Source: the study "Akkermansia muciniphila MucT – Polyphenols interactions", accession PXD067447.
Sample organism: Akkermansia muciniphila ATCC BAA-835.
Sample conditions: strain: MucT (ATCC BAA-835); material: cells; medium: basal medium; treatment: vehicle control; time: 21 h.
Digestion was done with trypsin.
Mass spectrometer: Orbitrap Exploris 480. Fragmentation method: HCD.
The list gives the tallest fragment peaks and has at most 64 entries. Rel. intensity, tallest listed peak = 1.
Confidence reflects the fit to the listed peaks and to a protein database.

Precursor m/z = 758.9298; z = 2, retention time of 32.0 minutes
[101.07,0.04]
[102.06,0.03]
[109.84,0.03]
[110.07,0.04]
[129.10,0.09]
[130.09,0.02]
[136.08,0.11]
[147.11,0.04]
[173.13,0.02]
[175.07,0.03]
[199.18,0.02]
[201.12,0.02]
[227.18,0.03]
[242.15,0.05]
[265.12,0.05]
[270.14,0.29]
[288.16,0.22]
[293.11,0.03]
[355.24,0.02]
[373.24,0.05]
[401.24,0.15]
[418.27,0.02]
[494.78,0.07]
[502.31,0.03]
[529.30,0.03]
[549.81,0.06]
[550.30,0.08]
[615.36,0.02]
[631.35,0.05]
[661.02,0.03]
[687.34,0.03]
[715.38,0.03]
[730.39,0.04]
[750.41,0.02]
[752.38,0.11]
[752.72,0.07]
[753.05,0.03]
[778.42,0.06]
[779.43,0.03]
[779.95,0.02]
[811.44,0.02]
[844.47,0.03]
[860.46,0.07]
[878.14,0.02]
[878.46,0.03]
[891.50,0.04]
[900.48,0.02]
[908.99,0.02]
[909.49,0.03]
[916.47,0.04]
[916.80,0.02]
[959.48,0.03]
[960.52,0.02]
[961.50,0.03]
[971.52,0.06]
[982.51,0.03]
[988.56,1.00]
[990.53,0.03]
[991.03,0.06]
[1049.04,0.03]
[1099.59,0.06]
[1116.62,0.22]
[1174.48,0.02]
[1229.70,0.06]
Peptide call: SSLLQPLFEQARK [confident, 99%]
Cleavages seen: 9 of 12
From protein: Sel1 domain protein repeat-containing protein (Amuc_2163, B2UPU2)
Location: 304-316
Order taken from the database: Q10-R12
Ion assignments: y1 147.11 | y4 502.31 | y5 631.35 | y6 778.42 | y7 891.50 | y8 988.56 | y8^2 494.78 | y9 1116.62 | y10 1229.70 | y10^2 615.36 | b2 175.07 | b3 288.16 | b4 401.24 | b5 529.30 | y1-H2O 129.10 | y1-NH3 130.09 | y9-NH3 1099.59 | y9-H2O^2 549.81 | y9-NH3^2 550.30 | b3-H2O 270.14 | a4 373.24 | parent-NH3^2 750.41 | internal-SL-CO 173.13 | internal-LL-CO 199.18 | internal-SL 201.12 | internal-LL 227.18 | internal-LQ 242.15 | internal-LLQ 355.24 | imm. Q 101.07 | imm. E 102.06